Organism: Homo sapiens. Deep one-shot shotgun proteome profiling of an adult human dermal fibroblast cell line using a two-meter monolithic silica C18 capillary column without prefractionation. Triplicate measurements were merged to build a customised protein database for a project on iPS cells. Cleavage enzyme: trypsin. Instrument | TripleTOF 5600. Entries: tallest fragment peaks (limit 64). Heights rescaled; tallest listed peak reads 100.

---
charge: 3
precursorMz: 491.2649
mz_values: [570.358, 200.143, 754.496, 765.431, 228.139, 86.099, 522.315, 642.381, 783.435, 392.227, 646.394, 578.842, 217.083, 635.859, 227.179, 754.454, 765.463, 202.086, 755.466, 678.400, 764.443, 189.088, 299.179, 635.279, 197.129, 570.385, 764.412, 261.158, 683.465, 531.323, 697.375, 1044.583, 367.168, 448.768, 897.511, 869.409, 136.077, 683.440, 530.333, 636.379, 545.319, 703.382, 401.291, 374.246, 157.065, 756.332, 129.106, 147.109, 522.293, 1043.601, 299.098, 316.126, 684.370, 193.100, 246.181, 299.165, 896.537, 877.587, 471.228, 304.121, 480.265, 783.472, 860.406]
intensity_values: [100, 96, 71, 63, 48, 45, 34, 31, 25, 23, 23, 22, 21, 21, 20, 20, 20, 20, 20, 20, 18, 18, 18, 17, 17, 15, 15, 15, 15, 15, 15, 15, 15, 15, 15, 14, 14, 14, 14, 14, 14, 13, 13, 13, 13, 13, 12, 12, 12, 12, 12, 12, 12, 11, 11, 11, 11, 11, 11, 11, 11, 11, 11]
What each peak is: 246.181 y2 +VK, 783.435 y7, 392.227 y7++, 896.537 y8 +L, 448.768 y8++, 1043.601 y9 +F, 522.293 y9++, 578.842 y10++ +I, 635.859 y11++ +N, 316.126 b3 +SNN, 765.431 y7-H2O, 684.370 y12-NH3++, 299.098 b3-NH3, 374.246 internal IFL, 86.099 imm(L/I)
Candidate: SNNIFLHEGLTVK (99%)
Mods: none
Theoretical neutral mass: 1470.7831 Da
Precursor error: -6.9 ppm
Share of listed intensity explained: 23%
Observed mass: 1470.773 Da